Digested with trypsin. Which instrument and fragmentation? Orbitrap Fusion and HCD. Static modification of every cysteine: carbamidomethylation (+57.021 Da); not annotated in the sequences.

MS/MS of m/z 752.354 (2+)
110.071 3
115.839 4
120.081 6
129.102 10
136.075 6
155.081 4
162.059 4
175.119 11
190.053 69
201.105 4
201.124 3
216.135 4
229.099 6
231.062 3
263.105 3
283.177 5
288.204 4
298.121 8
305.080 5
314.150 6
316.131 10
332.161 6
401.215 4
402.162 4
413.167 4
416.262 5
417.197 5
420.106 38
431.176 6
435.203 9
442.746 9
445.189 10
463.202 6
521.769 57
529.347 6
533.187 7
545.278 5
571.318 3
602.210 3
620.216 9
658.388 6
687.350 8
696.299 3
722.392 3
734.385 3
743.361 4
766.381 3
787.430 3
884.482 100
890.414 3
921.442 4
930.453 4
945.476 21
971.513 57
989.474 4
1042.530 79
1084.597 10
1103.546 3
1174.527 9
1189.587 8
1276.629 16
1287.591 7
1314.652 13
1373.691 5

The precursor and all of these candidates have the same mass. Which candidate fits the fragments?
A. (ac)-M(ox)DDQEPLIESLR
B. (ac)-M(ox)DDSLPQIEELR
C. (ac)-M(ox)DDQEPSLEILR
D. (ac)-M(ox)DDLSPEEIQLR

Selected: D, (ac)-M(ox)DDLSPEEIQLR. The counts of b and y ions that match are 7 for A, 11 for B, 7 for C and 15 for D.

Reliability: very strong, 99%
Peak assignments: a1 at 162.059; y1 at 175.119; b1 at 190.053; internal LS at 201.124; internal DD at 231.062; y2 at 288.204; b2 at 305.080; y3 at 416.262; b3 at 420.106; internal DDLS at 431.176; y7++ at 442.746; y4 at 529.347; b4 at 533.187; b5-H2O at 602.210; y5 at 658.388; y6 at 787.430; y7 at 884.482; y8 at 971.513; y9 at 1084.597; y11 at 1314.652
Apparently also in the isolation window: MPSFPPNYGLPER, 2+, precursor 752.87. Ions: b2 at 229.099; b3 at 316.131; y3 at 401.215; b4 at 463.202; y5 at 571.318; y6 at 734.385; y8 at 945.476; y9 at 1042.530; y11 at 1276.629; y12 at 1373.691